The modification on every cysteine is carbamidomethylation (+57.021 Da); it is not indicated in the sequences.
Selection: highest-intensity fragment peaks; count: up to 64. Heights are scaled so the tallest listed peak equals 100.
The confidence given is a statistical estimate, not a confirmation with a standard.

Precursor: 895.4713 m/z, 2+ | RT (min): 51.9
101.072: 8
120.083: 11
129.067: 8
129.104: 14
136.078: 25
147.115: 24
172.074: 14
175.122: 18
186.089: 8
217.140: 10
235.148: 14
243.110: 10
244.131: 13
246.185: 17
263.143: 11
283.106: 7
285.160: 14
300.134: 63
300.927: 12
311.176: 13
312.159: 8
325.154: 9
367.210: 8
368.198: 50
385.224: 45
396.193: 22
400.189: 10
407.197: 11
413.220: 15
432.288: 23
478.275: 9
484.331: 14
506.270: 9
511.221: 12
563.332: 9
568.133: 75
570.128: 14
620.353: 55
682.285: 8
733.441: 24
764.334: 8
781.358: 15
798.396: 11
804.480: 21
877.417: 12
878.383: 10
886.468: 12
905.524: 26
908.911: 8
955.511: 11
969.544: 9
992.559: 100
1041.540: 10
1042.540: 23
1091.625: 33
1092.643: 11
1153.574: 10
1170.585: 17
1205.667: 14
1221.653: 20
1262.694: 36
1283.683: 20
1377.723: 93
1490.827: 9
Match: GANGIDGNVSTALGMSVVK
Posterior probability: 0.99
Lower-ranked matches: none in contention
PTMs: none; Share of listed intensity explained: 61%; Backbone bonds with an ion: 16 of 18; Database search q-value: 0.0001; Measured neutral mass: 1788.928 Da; Residues the ladder does not order: G1-A2, S16-V17
Peak labels:
101.072: 8 (a2)
120.083: 11 (?)
129.067: 8 (b2)
129.104: 14 (y1-H2O)
136.078: 25 (?)
147.115: 24 (y1)
172.074: 14 (int. NG)
175.122: 18 (?)
186.089: 8 (int. AN)
217.140: 10 (?)
235.148: 14 (?)
243.110: 10 (b3)
244.131: 13 (?)
246.185: 17 (y2)
263.143: 11 (?)
283.106: 7 (b4-NH3)
285.160: 14 (int. NGI)
300.134: 63 (b4)
300.927: 12 (?)
311.176: 13 (?)
312.159: 8 (?)
325.154: 9 (?)
367.210: 8 (?)
368.198: 50 (?)
385.224: 45 (a5)
396.193: 22 (b5-NH3)
400.189: 10 (int. NGID)
407.197: 11 (?)
413.220: 15 (b5)
432.288: 23 (y4)
478.275: 9 (?)
484.331: 14 (?)
506.270: 9 (?)
511.221: 12 (b6-NH3)
563.332: 9 (y5)
568.133: 75 (?)
570.128: 14 (?)
620.353: 55 (y6)
682.285: 8 (b8-NH3)
733.441: 24 (y7)
764.334: 8 (?)
781.358: 15 (b9-NH3)
798.396: 11 (?)
804.480: 21 (y8)
877.417: 12 (?)
878.383: 10 (?)
886.468: 12 (precursor-H2O²⁺)
905.524: 26 (y9)
908.911: 8 (?)
955.511: 11 (?)
969.544: 9 (?)
992.559: 100 (y10)
1041.540: 10 (?)
1042.540: 23 (?)
1091.625: 33 (y11)
1092.643: 11 (?)
1153.574: 10 (b13-NH3)
1170.585: 17 (b13)
1205.667: 14 (y12)
1221.653: 20 (?)
1262.694: 36 (y13)
1283.683: 20 (?)
1377.723: 93 (y14)
1490.827: 9 (?)

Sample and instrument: Experimental condition: material: bacterial cells; medium: meat simulation medium; time: exponential growth phase. The proteins were cleaved with trypsin. Mass spectrometer Q Exactive HF-X, fragmentation HCD.